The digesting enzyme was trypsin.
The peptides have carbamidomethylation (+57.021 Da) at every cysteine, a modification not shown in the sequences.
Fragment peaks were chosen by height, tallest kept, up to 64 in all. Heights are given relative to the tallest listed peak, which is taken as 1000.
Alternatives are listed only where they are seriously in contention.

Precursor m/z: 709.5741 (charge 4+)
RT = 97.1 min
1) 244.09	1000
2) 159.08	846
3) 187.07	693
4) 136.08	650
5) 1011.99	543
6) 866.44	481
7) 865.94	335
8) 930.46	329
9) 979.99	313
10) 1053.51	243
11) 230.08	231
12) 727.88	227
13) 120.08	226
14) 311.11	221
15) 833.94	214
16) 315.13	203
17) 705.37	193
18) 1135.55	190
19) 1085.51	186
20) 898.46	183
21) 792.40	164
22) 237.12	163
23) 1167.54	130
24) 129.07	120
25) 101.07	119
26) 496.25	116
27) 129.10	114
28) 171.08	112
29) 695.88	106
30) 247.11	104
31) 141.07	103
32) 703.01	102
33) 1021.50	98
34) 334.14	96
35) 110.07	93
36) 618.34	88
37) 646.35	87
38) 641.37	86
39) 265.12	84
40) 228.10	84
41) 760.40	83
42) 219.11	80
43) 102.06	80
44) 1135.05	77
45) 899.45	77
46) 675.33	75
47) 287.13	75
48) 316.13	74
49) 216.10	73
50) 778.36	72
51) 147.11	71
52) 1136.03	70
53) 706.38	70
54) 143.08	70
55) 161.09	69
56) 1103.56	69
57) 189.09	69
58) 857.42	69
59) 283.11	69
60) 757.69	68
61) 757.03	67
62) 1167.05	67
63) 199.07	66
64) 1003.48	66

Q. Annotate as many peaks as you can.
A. 101.07 internal AG-CO, 102.06 imm. E, 120.08 imm. F, 129.07 internal AG, 129.10 y1-H2O, 136.08 imm. Y, 147.11 y1, 159.08 a2, 161.09 internal ST-CO, 171.08 internal ST-H2O, 187.07 b2, 189.09 internal ST, 216.10 a3, 237.12 internal TY-CO, 244.09 b3, 247.11 internal TY-H2O, 265.12 internal TY, 283.11 internal YM[Oxidation]-CO, 287.13 a4, 311.11 internal YM[Oxidation], 315.13 b4, 618.34 y5, 641.37 y6-CH4SO, 646.35 y11^2, 695.88 y12-CH4SO^2, 705.37 y6, 727.88 y12^2, 760.40 y13-CH4SO^2, 778.36 y18^3, 792.40 y13^2, 833.94 y14-CH4SO^2, 857.42 y14-NH3^2, 865.94 y14^2, 866.44 y14^2 isotope, 898.46 y15-CH4SO^2, 930.46 y15^2, 979.99 y16-CH4SO^2, 1003.48 y16-NH3^2, 1011.99 y16^2, 1021.50 y9-NH3, 1053.51 y17-CH4SO^2, 1085.51 y17^2

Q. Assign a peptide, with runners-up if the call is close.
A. DAGASTYM[Oxidation]YEFEYRPSFVSAM[Oxidation]RPK
Confidence in the match: very strong

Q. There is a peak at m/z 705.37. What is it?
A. Assignment for m/z 705.37: y6, i.e. the last 6 residues (SAMRPK), charge 1+.

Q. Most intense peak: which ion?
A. The ion observed at m/z 244.09 is b3. It represents the first 3 residues (DAG), charge 1+.

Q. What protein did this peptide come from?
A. Carboxylesterase 1D (Ces1d, Q8VCT4), residues 437 to 460.